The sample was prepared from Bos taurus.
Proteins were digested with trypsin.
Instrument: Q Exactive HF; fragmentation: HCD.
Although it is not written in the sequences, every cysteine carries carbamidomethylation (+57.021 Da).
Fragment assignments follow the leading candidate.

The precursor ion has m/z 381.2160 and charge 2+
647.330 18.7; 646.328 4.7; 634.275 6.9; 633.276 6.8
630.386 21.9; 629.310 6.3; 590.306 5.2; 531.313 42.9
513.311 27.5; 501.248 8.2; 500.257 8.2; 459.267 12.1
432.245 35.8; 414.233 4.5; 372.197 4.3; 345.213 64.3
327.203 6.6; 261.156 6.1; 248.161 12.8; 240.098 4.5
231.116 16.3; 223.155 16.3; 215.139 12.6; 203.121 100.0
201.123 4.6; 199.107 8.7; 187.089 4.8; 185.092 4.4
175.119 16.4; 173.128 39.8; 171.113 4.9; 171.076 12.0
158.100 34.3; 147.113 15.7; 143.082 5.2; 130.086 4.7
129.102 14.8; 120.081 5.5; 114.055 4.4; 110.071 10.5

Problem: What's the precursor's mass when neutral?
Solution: Evaluating 2 × (m/z − 1.00728) gives 760.417 Da.

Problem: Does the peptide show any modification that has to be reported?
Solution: Negative.

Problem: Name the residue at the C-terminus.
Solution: K = lysine.

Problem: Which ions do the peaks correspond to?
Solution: y1 (147.113); y2 (248.161); y3 (345.213); y4 (432.245); y5 (531.313); y6 (630.386); b2 (231.116); y1-H2O (129.102); y1-NH3 (130.086); y3-H2O (327.203); y4-H2O (414.233); a2 (203.121); int. PT-CO (171.113); int. SP (185.092); int. PT (199.107)

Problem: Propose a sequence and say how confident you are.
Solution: MVVSPTK [secure]